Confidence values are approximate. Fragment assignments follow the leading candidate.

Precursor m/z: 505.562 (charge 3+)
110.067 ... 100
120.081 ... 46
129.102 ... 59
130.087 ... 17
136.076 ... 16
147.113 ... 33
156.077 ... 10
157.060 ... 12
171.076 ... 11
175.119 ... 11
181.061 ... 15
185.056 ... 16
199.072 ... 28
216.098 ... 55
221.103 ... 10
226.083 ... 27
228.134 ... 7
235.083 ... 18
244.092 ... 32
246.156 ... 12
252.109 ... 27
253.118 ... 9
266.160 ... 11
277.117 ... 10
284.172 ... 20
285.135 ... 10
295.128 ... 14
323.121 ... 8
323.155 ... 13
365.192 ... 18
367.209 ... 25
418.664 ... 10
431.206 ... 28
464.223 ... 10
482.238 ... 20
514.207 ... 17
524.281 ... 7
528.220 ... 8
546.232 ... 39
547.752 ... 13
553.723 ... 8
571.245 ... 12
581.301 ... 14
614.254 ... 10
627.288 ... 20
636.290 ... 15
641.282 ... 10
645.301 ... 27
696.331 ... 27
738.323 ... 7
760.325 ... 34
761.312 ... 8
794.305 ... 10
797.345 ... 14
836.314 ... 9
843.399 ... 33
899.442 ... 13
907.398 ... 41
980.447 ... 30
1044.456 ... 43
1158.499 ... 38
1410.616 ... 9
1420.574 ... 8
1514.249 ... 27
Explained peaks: 147.113 y1; 284.172 y2; 431.206 y3; 546.232 y4; 645.301 y5; 323.155 y5(2+); 760.325 y6; 907.398 y7; 1044.456 y8; 1158.499 y9; 636.290 y10(2+); 244.092 b2; 129.102 y1-H2O; 130.087 y1-NH3; 266.160 y2-H2O; 367.209 y3-CH4SO; 482.238 y4-CH4SO; 528.220 y4-H2O; 581.301 y5-CH4SO; 627.288 y5-H2O; 696.331 y6-CH4SO; 843.399 y7-CH4SO; 571.245 y9-NH3(2+); 226.083 b2-H2O; 738.323 b6-NH3; 216.098 a2; 228.134 internal LN; 252.109 internal NH; 285.135 internal HF; 365.192 internal LNH; 514.207 internal NHFD; 120.081 immonium F
Candidate: NELNHFDVDM[+15.9949]HK
Assignment confidence: 0.99
Monoisotopic mass: 1513.6620 Da | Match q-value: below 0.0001 | Source protein: Uncharacterized protein (SMACR_03939, A0A8S9A350) | Location: 109-120

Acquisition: Sample species: Sordaria macrospora. Enzyme used for proteolysis: trypsin.